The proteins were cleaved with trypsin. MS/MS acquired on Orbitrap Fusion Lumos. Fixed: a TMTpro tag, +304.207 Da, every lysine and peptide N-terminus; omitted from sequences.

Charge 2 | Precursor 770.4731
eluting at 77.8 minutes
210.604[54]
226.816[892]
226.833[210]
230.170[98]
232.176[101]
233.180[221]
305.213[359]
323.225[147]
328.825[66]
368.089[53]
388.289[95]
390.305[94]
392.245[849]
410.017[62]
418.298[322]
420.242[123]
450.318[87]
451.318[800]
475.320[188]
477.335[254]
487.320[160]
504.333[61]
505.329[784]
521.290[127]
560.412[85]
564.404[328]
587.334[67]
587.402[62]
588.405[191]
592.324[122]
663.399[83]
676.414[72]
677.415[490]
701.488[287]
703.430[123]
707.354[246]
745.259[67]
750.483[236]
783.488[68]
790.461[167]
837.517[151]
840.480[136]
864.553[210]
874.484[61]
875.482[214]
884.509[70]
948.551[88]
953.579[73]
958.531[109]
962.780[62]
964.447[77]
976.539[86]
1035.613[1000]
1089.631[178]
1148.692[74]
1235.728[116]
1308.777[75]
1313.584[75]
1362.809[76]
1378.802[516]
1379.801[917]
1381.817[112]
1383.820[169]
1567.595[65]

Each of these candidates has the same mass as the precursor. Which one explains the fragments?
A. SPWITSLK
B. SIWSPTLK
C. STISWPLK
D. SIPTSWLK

Select D (SIPTSWLK).

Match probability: 99%
Fragment assignments: tag ion (305.213) | b1 (392.245) | y1 (451.318) | a2 (477.335) | b2-18 (487.320) | b2 (505.329) | y2 (564.404) | b4 (703.430) | y3 (750.483) | b5 (790.461) | y4 (837.517) | a6 (948.551) | b6-18 (958.531) | b6 (976.539) | y6 (1035.613) | b7 (1089.631) | y7 (1148.692)